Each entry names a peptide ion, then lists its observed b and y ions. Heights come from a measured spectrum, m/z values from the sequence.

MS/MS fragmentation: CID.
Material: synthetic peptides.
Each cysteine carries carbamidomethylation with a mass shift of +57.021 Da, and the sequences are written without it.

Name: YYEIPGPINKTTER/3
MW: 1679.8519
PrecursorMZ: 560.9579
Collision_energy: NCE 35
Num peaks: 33
175.1190 2 y1
203.1082 1 y3^2
253.6321 1 y4^2
304.1616 1 y2
317.6796 1 y5^2
327.1339 26 b2
374.7010 1 y6^2
405.2092 2 y3
431.2431 1 y7^2
456.1765 31 b3
479.7694 26 y8^2
506.2569 7 y4
508.2802 16 y9^2
556.8066 1 y10^2
569.2606 11 b4
588.3084 1 b10^2
613.3486 25 y11^2
634.3519 5 y5
666.3134 1 b5
677.8699 100 y12^2
689.3561 1 b12^2
723.3348 1 b6
748.3948 10 y6
753.8774 1 b13^2
759.4016 17 y13^2
820.3876 1 b7
861.4789 1 y7
933.4716 1 b8
958.5316 2 y8
1015.5531 1 y9
1047.5145 1 b9
1112.6058 1 y10
1175.6095 1 b10

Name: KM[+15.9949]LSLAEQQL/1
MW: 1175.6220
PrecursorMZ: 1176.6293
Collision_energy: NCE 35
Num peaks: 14
388.2191 1 y3
389.2217 1 b3
476.2537 2 b4
517.2617 1 y4
588.2988 2 y5
589.3378 15 b5
660.3749 22 b6
701.3828 9 y6
788.4149 13 y7
789.4175 61 b7
901.4989 17 y8
917.4761 61 b8
1045.5347 100 b9
1048.5343 20 y9

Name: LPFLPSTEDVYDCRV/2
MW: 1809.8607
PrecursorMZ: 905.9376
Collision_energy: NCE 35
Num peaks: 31
274.1874 1 y2
358.2125 21 b3
434.2180 18 y3
471.2966 13 b4
528.2267 1 y8^2
549.2449 3 y4
568.3494 1 b5
622.2666 1 y10^2
655.3813 1 b6
670.7930 21 y11^2
712.3083 9 y5
727.3350 8 y12^2
756.4291 1 b7
800.8692 1 y13^2
811.3767 11 y6
847.3981 5 b14^2
849.3956 18 y14^2
885.4716 1 b8
926.4036 6 y7
1000.4986 6 b9
1055.4463 5 y8
1099.5670 3 b10
1156.4939 4 y9
1243.5260 7 y10
1262.6304 2 b11
1340.5787 100 y11
1377.6572 12 b12
1453.6627 6 y12
1537.6879 1 b13
1600.7312 4 y13
1697.7839 1 y14

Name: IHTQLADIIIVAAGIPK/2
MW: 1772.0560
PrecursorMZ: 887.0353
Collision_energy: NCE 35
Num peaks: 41
251.1503 9 b2
352.1979 9 b3
357.2496 5 y3
384.7525 1 y8^2
414.2711 6 y4
441.2946 2 y9^2
446.7480 1 b8^2
480.2565 14 b4
485.3082 11 y5
503.2900 1 b9^2
555.3501 2 y11^2
556.3453 22 y6
593.3406 33 b5
609.3663 4 b11^2
644.8848 5 b12^2
647.4106 5 y13^2
655.4138 20 y7
664.3777 21 b6
680.4034 10 b13^2
708.9141 6 b14^2
711.4399 3 y14^2
765.4561 6 b15^2
768.4978 31 y8
779.4046 30 b7
830.4932 41 y16^2
881.5818 3 y9
892.4887 5 b8
994.6660 25 y10
1005.5728 25 b9
1109.6929 42 y11
1118.6569 19 b10
1180.7300 84 y12
1217.7252 24 b11
1288.7623 18 b12
1293.8141 31 y13
1359.7994 14 b13
1416.8209 20 b14
1421.8727 46 y14
1522.9203 100 y15
1529.9050 38 b15
1626.9578 2 b16

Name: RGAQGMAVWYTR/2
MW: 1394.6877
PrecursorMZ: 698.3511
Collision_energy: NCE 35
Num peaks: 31
214.1299 1 b2
276.1666 12 y2
285.1670 4 b3
301.1474 1 b6^2
336.6660 3 b7^2
386.2001 6 b8^2
398.2110 2 y6^2
413.2256 6 b4
439.2299 18 y3
463.7313 5 y7^2
470.2470 14 b5
479.2398 18 b9^2
492.2420 7 y8^2
556.2713 9 y9^2
560.7715 15 b10^2
601.2875 20 b6
611.2953 11 b11^2
620.3006 7 y11^2
625.3093 41 y4
672.3246 33 b7
724.3777 14 y5
771.3930 100 b8
795.4148 17 y6
926.4553 12 y7
957.4724 89 b9
983.4767 24 y8
1111.5353 8 y9
1120.5356 38 b10
1182.5724 19 y10
1221.5834 50 b11
1239.5939 61 y11

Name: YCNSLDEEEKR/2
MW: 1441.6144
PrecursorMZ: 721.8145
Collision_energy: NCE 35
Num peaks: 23
303.2139 33 y2
324.1013 40 b2
403.1880 1 y6^2
432.2565 17 y3
438.1442 7 b3
503.2460 5 y8^2
525.1762 11 b4
560.2675 25 y9^2
561.2991 28 y4
634.7586 1 b10^2
638.2603 7 b5
640.2828 57 y10^2
690.3417 88 y5
753.2872 20 b6
805.3687 88 y6
882.3298 3 b7
918.4527 47 y7
1005.4847 53 y8
1011.3724 3 b8
1119.5277 100 y9
1140.4150 16 b9
1268.5100 4 b10
1279.5583 1 y10

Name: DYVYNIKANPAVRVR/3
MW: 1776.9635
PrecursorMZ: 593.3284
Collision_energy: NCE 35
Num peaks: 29
215.6479 1 y3^2
300.7007 4 y5^2
430.2885 19 y3
448.7292 5 b7^2
529.3569 62 y4
541.2293 51 b4
541.2693 51 b9^2
589.7957 2 b10^2
600.3940 18 y5
625.3142 21 b11^2
655.2722 54 b5
674.8484 10 b12^2
697.4468 84 y6
752.8990 33 b13^2
768.3563 100 b6
802.4332 72 b14^2
811.4897 42 y7
831.9756 23 y14^2
882.5268 22 y8
896.4512 8 b7
967.4883 19 b8
1010.6218 8 y9
1081.5312 23 b9
1123.7058 1 y10
1178.5841 1 b10
1237.7488 1 y11
1249.6212 1 b11
1348.6896 1 b12
1499.8805 1 y13

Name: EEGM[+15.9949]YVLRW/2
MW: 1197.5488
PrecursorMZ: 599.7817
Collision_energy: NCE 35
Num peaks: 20
205.0972 24 y1
259.0925 6 b2
287.1790 1 y4^2
316.1139 3 b3
361.1983 81 y2
442.2284 5 y6^2
463.1493 4 b4
470.7391 18 y7^2
474.2823 100 y3
497.7368 21 b8^2
535.2604 5 y8^2
573.3508 44 y4
626.2126 2 b5
725.2811 7 b6
736.4141 51 y5
838.3651 8 b7
883.4495 2 y6
940.4709 16 y7
994.4662 18 b8
1069.5135 1 y8

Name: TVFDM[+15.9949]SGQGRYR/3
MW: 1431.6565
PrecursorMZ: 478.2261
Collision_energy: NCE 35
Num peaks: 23
175.1190 1 y1
201.1234 6 b2
247.6453 1 y3^2
276.1561 1 y4^2
338.1823 1 y2
340.1854 1 y5^2
348.1918 1 b3
368.6961 1 y6^2
463.2187 1 b4
485.7298 1 y8^2
494.2834 1 y3
543.2433 3 y9^2
551.3049 1 y4
610.2542 1 b5
616.7775 100 y10^2
629.7797 1 b11^2
666.3117 1 y11^2
679.3634 1 y5
697.2861 1 b6
736.3849 1 y6
754.3076 1 b7
823.4169 1 y7
939.3876 1 b9

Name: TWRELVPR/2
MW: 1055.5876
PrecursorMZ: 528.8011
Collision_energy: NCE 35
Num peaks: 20
175.1190 16 y1
272.1717 37 y2
287.1426 1 b4^2
288.1343 13 b2
307.1870 1 y5^2
343.6847 2 b5^2
371.2401 16 y3
385.2376 13 y6^2
393.2189 2 b6^2
441.7452 3 b7^2
444.2354 17 b3
478.2773 11 y7^2
484.3242 55 y4
573.2780 20 b4
613.3668 60 y5
686.3621 15 b5
769.4679 5 y6
785.4304 100 b6
882.4832 15 b7
955.5472 1 y7

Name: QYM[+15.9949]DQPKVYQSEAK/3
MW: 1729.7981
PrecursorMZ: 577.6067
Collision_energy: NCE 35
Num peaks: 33
174.0999 1 y3^2
217.6159 1 y4^2
218.1499 15 y2
281.6452 1 y5^2
292.1292 3 b2
347.1925 1 y3
363.1768 7 y6^2
412.7111 3 y7^2
434.2245 8 y4
439.1646 1 b3
454.2025 1 b7^2
476.7585 5 y8^2
525.2849 95 y9^2
554.1915 9 b4
562.2831 15 y5
585.2684 1 b9^2
589.3142 29 y10^2
646.8277 100 y11^2
682.2501 1 b5
692.8137 1 b11^2
720.3454 44 y12^2
725.3464 24 y6
757.3350 8 b12^2
779.3029 1 b6
792.8536 4 b13^2
801.8771 6 y13^2
824.4149 13 y7
907.3978 1 b7
952.5098 1 y8
1006.4662 1 b8
1049.5626 1 y9
1169.5295 1 b9
1297.5881 1 b10

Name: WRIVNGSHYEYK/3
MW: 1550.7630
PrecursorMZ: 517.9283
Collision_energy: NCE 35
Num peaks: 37
147.1128 1 y1
155.5917 1 y2^2
172.0975 1 b2^2
220.1130 1 y3^2
228.6395 1 b3^2
278.1737 1 b4^2
310.1761 35 y2
335.1952 1 b5^2
343.1877 2 b2
363.7059 1 b6^2
370.1741 7 y5^2
407.2219 1 b7^2
413.6901 2 y6^2
439.2187 3 y3
442.2009 3 y7^2
456.2718 3 b3
475.7514 8 b8^2
499.2223 9 y8^2
548.7565 1 y9^2
555.3401 3 b4
557.2831 10 b9^2
602.2820 9 y4
605.2986 3 y10^2
621.8044 100 b10^2
669.3831 2 b5
683.3491 1 y11^2
703.3360 19 b11^2
726.4045 3 b6
739.3409 6 y5
813.4366 6 b7
826.3730 1 y6
883.3945 1 y7
950.4955 2 b8
997.4374 1 y8
1113.5588 1 b9
1209.5898 1 y10
1242.6014 1 b10

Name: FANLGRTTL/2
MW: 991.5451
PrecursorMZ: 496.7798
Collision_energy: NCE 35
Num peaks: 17
219.1128 22 b2
233.1496 4 y2
330.7056 1 y6^2
333.1557 33 b3
334.1973 7 y3
380.7086 1 b7^2
431.2325 18 b8^2
446.2398 30 b4
490.2984 1 y4
503.2613 2 b5
547.3198 100 y5
659.3624 9 b6
660.4039 32 y6
760.4100 7 b7
774.4468 61 y7
845.4839 6 y8
861.4577 9 b8

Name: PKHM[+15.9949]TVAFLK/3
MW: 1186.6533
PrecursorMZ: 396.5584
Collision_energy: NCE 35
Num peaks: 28
113.5811 1 b2^2
147.1128 28 y1
182.1106 2 b3^2
204.1363 2 y3^2
226.1550 32 b2
255.6283 8 b4^2
260.1969 16 y2
289.1891 3 y5^2
306.1521 11 b5^2
339.7129 6 y6^2
355.6863 60 b6^2
363.2139 17 b3
407.2653 19 y3
413.2306 10 y7^2
464.7391 49 b8^2
478.3024 100 y4
481.7600 55 y8^2
510.2493 5 b4
521.2811 50 b9^2
545.8075 26 y9^2
577.3708 30 y5
611.2970 2 b5
678.4185 16 y6
710.3654 3 b6
781.4025 3 b7
825.4539 3 y7
928.4709 5 b8
962.5128 1 y8